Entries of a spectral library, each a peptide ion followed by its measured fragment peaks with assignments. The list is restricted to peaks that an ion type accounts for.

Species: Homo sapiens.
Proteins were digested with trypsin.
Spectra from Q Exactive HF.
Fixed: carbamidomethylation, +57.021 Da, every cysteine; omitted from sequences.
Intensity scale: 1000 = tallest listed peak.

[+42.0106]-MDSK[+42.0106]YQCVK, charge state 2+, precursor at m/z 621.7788
104.05;358 <imm(M)>
126.09;1000 <imm(K(ac)-NH3)>
129.10;180 <y1-H2O>
130.09;232 <y1-NH3>
136.08;442 <imm(Y)>
146.06;382 <a1>
147.11;340 <y1>
174.06;338 <b1>
289.09;164 <b2>
355.16;211 <internal DSK[+42.0106]-H2O>
358.11;131 <b3-H2O>
373.17;125 <internal DSK[+42.0106]>
376.12;87 <b3>
406.21;432 <y3>
516.26;119 <y4-H2O>
517.25;147 <y4-NH3>
528.21;152 <b4-H2O>
534.27;189 <y4>
697.33;655 <y5>
1069.51;148 <y8>
Probability: 99%

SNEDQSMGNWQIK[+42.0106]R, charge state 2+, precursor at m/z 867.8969
175.12;447 <y1>
202.08;670 <b2>
345.22;662 <y2>
458.31;480 <y3>
586.37;334 <y4>
772.45;304 <y5>
886.49;263 <y6>
943.51;1000 <y7>
1074.56;419 <y8>
1161.57;734 <y9>
1272.62;209 <y10-NH3>
1404.67;285 <y11>
Probability: 99%